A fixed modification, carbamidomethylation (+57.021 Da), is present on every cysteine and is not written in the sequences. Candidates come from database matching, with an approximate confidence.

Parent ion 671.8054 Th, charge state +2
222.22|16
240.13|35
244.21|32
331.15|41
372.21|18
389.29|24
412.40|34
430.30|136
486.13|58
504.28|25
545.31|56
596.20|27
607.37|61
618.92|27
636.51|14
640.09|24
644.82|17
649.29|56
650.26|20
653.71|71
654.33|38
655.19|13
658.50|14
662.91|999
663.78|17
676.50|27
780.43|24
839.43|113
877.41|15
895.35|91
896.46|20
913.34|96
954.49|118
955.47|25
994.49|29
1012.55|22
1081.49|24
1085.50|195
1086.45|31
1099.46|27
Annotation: b2-H2O = 240.13, y2 = 244.21, y3 = 331.15, b3-NH3 = 372.21, b3 = 389.29, y4 = 430.30, b4-H2O = 486.13, b4 = 504.28, y5 = 545.31, y10++ = 607.37, b5-H2O = 649.29, parent-H2O++ = 662.91, y6 = 676.50, b6-H2O = 780.43, y7 = 839.43, b7-H2O = 895.35, b7 = 913.34, y8 = 954.49, y8 isotope = 955.47, b8-H2O = 994.49, b8 = 1012.55, b9-H2O = 1081.49, y9 = 1085.50, y9 isotope = 1086.45, b9 = 1099.46
Possible peptides: {"EKMDYMDVSPK": "99%"}
Formula: C57H91N13O20S2 | Calculated monoisotopic mass: 1341.5945 Da | Explained intensity: 87% | Protein: DNA-directed RNA polymerase subunit beta (rpoB, A6QEJ4) | Protein positions: 605-615 | Measured neutral mass: 1341.596 Da | Order not fixed by the main ion series: P10-K11

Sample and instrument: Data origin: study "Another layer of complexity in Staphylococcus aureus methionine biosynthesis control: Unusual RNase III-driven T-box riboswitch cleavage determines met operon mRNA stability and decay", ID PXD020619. The biological source of the sample is Staphylococcus aureus subsp. aureus str. Newman. Sample details: strain: Newman; material: cells; medium: chemically defined medium without methionine; treatment: methionine addition after methionine deprivation; dose: 10 mM methionine; time: 240 min after methionine addition; method: Orbitrap Elite, label-free. The protease here was trypsin. Fragmented using CID. Fragment m/z values are accurate only to about 0.5.